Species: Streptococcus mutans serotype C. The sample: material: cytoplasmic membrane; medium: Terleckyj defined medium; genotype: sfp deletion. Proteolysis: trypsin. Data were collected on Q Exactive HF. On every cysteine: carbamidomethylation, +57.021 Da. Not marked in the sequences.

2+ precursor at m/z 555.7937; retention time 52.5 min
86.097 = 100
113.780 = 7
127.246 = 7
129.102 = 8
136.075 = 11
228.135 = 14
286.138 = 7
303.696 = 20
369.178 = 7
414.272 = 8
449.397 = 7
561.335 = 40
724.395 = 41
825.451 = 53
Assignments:
561.335  y5
724.395  y6 +Y
825.451  y7 +T
286.138  b3 +DGL
369.178  b4-H2O
86.097  immonium L/I
136.075  immonium Y
Matches:
#1 DGLTYTATLR - highly likely, 90%
Calculated mass: 1109.5717 Da
Precursor error: +1.0 ppm
Matched intensity: 78%
Cleavages seen: 3 of 9
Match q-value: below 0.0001
Taxon: Streptococcus mutans